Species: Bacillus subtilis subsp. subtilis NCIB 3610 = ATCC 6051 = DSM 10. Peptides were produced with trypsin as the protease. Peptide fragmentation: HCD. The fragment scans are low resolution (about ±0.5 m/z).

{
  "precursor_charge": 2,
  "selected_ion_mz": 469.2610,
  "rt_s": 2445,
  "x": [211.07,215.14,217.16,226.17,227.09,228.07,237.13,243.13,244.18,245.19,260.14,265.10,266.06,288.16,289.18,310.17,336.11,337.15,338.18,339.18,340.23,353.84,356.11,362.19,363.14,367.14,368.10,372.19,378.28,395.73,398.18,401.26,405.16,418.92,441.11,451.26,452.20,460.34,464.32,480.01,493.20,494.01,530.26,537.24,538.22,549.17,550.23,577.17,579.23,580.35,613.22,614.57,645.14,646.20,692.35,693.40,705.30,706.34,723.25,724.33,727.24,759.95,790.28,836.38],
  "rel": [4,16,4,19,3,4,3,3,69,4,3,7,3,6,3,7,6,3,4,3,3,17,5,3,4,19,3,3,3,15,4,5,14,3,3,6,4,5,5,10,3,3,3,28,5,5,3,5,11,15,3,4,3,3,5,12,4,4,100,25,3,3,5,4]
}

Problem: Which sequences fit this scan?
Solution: TLWGIGYK (confidence 0.99)

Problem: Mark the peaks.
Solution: 310.17 [y2], 367.14 [y3], 537.24 [y5], 723.25 [y6], 836.38 [y7], 215.14 [b2], 401.26 [b3], 706.34 [y6-NH3], 368.10 [y3+i], 538.22 [y5+i], 724.33 [y6+i]

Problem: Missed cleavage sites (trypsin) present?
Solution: Missed sites: 0.

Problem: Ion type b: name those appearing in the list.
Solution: b2 and b3.